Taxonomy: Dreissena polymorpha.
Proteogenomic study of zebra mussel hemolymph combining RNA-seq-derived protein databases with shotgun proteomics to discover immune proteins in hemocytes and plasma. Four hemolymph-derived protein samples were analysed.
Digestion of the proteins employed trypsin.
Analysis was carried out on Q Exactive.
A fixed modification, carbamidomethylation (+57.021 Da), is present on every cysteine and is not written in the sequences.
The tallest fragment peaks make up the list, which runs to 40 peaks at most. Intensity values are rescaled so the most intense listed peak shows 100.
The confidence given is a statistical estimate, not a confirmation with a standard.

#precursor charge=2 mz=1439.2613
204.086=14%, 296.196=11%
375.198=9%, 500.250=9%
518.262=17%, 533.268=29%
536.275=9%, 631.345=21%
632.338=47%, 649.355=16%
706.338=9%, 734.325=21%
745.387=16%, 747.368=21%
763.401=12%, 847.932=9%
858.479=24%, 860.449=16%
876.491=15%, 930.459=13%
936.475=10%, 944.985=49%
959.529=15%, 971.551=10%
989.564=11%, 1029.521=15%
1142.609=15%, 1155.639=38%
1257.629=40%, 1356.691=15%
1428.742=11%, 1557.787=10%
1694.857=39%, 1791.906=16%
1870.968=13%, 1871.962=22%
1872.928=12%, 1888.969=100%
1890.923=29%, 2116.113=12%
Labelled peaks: 296.196 -> b_3-H2O, 375.198 -> y_3, 533.268 -> y_5, 631.345 -> b_6-H2O, 632.338 -> y_6, 649.355 -> b_6, 747.368 -> y_7, 847.932 -> y_15++, 858.479 -> b_9-H2O, 860.449 -> y_8, 876.491 -> b_9, 936.475 -> y_17-NH3++, 944.985 -> y_17++, 959.529 -> y_9, 971.551 -> b_10-H2O, 989.564 -> b_10, 1155.639 -> y_11, 1428.742 -> y_13, 1557.787 -> y_14, 1694.857 -> y_15, 1791.906 -> y_16, 1870.968 -> y_17-H2O, 1871.962 -> y_17-NH3, 1888.969 -> y_17, 2116.113 -> y_20
First choice: LSLYTALGGIPPHECLPVVLDVGTNNK - 0.99
Modified residues: only the fixed ones; Molecular formula: C129H209N33O39S; Mass error: -0.9 ppm; Bonds covered: 15 of 26; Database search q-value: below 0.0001; Order not shown by the fragments: L1-A6, C15-L16, P17-V18, G23-T24, N25-K27